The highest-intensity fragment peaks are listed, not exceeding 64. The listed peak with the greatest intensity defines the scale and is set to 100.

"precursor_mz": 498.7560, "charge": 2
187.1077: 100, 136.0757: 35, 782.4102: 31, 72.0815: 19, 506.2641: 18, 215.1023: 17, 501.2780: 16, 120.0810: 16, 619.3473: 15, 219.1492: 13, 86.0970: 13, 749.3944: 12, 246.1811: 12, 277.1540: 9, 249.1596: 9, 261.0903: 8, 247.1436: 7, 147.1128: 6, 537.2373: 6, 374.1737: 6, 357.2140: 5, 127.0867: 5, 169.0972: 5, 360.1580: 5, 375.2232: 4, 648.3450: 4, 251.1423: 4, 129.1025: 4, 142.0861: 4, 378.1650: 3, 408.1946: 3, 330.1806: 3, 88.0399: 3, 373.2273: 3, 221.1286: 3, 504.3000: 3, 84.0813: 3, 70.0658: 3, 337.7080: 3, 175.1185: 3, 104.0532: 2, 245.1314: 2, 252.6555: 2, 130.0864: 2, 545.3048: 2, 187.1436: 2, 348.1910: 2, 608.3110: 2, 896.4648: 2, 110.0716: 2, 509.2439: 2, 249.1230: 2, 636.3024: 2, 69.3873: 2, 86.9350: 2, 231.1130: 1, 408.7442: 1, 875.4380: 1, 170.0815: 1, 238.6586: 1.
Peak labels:
- y1+, 147.1128
- y2+, 246.1811
- y3+, 375.2232
- y4+, 506.2641
- y5+, 619.3473
- y6+, 782.4102
- b2+, 215.1023
- b3+, 378.1650
- y1-H2O+, 129.1025
- y1-NH3+, 130.0864
- y3-H2O+, 357.2140
- b3-H2O+, 360.1580
- a1+, 88.0399
- a2+, 187.1077
- int(LM), 245.1314
- int(YL-CO), 249.1596
- int(ME), 261.0903
- int(YL), 277.1540
- int(LME), 374.1737
- int(YLM), 408.1946
- int(YLME), 537.2373
- imm(V), 72.0815
- imm(K-NH3), 84.0813
- imm(L/I), 86.0970
- imm(M), 104.0532
- imm(Y), 136.0757
Candidate: DVYLMEVK, probability 99%
Modified residues: none
Formula: C45H73N9O14S
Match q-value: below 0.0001
Protein: Amino acid/amide ABC transporter substrate-binding protein, HAAT family (Pden_1717, A1B2S0)
Taxon: Paracoccus denitrificans
Neutral mass: 995.497 Da
Order taken from the database: D1-V2

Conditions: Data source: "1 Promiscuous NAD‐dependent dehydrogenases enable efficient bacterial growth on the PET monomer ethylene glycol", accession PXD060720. The biological source of the sample is Paracoccus denitrificans SD1. Cell pellets lysed in detergent with heat and sonication, reduced (TCEP), alkylated (iodoacetamide), SP3 cleanup and tryptic digest, C18 desalting; nanoLC C18 reversed-phase, Orbitrap, data-independent acquisition. The sample: material: cells. Proteins were proteolysed with trypsin. Fragmentation: HCD; instrument: Orbitrap Exploris 480.